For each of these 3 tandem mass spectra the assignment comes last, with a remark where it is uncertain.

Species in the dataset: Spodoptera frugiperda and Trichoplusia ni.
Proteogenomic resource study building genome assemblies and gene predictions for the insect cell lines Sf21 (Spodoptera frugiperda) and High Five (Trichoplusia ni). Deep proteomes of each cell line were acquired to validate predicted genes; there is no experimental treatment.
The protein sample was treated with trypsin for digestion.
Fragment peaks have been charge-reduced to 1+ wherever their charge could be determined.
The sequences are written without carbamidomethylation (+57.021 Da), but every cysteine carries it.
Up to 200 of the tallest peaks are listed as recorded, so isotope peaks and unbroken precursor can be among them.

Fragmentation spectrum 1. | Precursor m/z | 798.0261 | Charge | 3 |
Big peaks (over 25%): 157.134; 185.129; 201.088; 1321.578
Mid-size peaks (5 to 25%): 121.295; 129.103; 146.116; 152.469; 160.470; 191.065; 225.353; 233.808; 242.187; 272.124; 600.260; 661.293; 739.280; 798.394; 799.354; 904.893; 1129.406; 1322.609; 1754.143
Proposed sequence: AIAEAEAQSAEPSHSTAHDAIGGGD
Probability correct: 60%
Assigned peaks: y(2) 191.065, y(14) 1321.578, y(14) 2+ 661.293, b(2) 185.129, a(2) 157.134, int(AE) 201.088, int(AEA) 272.124

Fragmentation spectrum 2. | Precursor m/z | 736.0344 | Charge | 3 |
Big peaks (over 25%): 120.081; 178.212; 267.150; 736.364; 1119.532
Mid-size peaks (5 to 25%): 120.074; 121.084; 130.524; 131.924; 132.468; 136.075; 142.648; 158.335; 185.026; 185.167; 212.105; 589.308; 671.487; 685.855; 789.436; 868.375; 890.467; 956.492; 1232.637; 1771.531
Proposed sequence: FFDSVLQHIDNTSLSNNVR
Probability correct: 90%
Elemental formula: C96H148N28O32
Calculated mass: 2205.0814 Da
Mass error: -0.0 ppm
Protein: Integrator complex subunit 4 (LOC113492844, A0A7E5VDK8)
Organism: Trichoplusia ni
Assigned peaks: y(5) 589.308, y(7) 789.436, y(8) 890.467, y(10) 1119.532, y(11) 1232.637, y(17) 2+ 956.492, a(2) 267.150, immonium F 120.081, immonium F iso1 121.084

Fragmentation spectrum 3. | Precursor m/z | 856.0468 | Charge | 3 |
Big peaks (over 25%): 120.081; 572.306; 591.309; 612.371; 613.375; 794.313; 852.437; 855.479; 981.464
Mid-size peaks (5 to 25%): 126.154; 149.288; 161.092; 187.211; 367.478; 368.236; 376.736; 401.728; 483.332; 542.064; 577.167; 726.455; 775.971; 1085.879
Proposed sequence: SSQSMESGIISTDDFENFETSVR
Probability correct: 60%
Assigned peaks: y(5) 591.309, y(7) 852.437, y(8) 981.464, b(8) 794.313, immonium F 120.081